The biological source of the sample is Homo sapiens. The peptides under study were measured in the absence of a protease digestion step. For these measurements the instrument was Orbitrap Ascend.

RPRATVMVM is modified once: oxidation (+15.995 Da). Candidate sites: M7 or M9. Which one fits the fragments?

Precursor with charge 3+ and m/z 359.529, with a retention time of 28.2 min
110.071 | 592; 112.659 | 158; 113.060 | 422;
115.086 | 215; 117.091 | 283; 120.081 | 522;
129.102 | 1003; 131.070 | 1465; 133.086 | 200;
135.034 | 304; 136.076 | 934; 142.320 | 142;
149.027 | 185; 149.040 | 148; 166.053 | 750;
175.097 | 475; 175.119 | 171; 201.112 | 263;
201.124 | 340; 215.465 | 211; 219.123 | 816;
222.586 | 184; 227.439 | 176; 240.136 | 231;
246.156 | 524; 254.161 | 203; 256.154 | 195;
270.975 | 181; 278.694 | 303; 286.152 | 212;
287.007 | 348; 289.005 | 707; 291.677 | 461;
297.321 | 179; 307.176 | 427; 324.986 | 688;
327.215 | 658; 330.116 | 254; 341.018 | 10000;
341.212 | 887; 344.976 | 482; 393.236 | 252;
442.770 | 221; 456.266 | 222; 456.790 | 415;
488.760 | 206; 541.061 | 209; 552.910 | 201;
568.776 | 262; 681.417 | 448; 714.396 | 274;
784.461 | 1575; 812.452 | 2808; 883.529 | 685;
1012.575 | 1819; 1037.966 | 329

The ion evidence from y1+ at 166.053, b8++ at 456.266 and b7+ at 812.452 matches a modified M9 and not a modification on M7. The modification sits at M9, so the peptide is RPRATVMVM(+15.99).

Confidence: 0.99
Fragment ions:
| m/z | ion |
|---|---|
| 166.053 | y1+ |
| 201.124 | y2-CH4SO+ |
| 254.161 | b2+ |
| 291.677 | b5++ |
| 341.212 | b6++ |
| 393.236 | b3-NH3+ |
| 456.266 | b8++ |
| 681.417 | b6+ |
| 784.461 | a7+ |
| 812.452 | b7+ |